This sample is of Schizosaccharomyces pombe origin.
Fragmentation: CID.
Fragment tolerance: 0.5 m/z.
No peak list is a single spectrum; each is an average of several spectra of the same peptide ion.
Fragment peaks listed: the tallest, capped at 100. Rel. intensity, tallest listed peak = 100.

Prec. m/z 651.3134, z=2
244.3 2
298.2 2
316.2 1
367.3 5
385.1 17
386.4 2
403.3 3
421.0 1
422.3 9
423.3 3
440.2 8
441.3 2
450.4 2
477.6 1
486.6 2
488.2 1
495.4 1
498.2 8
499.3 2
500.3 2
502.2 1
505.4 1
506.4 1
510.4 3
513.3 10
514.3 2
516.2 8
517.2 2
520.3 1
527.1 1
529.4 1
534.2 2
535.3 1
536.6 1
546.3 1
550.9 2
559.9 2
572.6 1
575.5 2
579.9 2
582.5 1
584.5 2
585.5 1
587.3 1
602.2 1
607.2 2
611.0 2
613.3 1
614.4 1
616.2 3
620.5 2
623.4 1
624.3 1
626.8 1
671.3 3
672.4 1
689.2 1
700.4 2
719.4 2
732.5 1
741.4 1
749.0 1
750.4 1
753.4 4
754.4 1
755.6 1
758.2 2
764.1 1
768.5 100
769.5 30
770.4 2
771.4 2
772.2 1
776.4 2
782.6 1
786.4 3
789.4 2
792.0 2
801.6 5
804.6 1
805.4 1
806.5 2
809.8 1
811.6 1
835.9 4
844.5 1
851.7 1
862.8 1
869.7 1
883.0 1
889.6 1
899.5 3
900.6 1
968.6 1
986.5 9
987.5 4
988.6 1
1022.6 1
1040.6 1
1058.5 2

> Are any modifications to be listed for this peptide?
No, nothing to report.

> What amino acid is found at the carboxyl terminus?
That is lysine (K).

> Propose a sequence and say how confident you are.
EWSMPSAPTAPK
Chance of being right: 0.99

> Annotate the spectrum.
513.3 is y(5); 584.5 is y(6) +A; 671.3 is y(7) +S; 768.5 is y(8) +P; 899.5 is y(9) +M; 986.5 is y(10) +S; 403.3 is b(3) +EWS; 534.2 is b(4) +M; 987.5 is b(9); 385.1 is b(3)-H2O; 516.2 is b(4)-H2O; 514.3 is y(5) isotope; 517.2 is b(4)-H2O isotope; 535.3 is b(4) isotope; 585.5 is y(6) isotope; 672.4 is y(7) isotope; 769.5 is y(8) isotope; 900.6 is y(9) isotope; 988.6 is b(9) isotope

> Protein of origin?
ATP synthase subunit H, mitochondrial (atp14, O59673), residues 50 to 61.

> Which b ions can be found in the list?
b3, b4 and b9.

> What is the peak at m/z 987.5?
The identity of the m/z 987.5 peak is b(9): the first 9 residues (EWSMPSAPT), charge 1+.

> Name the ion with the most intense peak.
mz=768.5; ion=y(8); description=the last 8 residues (PSAPTAPK), charge 1+